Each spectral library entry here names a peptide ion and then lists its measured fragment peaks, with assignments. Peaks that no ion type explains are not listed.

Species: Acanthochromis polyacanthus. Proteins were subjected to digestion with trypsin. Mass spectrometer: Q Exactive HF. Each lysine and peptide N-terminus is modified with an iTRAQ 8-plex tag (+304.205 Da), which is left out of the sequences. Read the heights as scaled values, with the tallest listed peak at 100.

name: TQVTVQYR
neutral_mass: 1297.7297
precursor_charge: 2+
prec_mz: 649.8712
mzs: [112.087, 136.076, 158.093, 175.119, 305.211, 321.154, 666.361, 734.432, 765.419, 893.479]
intensities: [14, 26, 20, 100, 20, 15, 25, 14, 18, 25]
assignment: ["immonium R-NH3", "immonium Y", "y1-NH3", "y1", "whole tag", "y2-NH3", "y5", "b4", "y6", "y7"]
Conf.: 99%

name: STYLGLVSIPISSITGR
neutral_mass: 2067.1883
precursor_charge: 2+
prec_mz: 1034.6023
mzs: [175.119, 392.241, 628.350, 656.354, 769.425, 826.459, 830.477, 939.539, 1030.584, 1129.651, 1299.752, 1412.823]
intensities: [16, 29, 17, 54, 19, 43, 100, 52, 49, 24, 59, 20]
assignment: ["y1", "b1", "a3", "b3", "b4", "b5", "y8", "b6", "y10", "y11", "y13", "y14"]
Conf.: 99%

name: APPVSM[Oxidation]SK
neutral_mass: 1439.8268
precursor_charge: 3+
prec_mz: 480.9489
mzs: [376.247, 451.316, 473.300, 538.349, 708.421]
intensities: [100, 23, 6, 17, 7]
assignment: ["b1", "y1", "b2", "y2", "y4-CH4SO"]
Conf.: 99%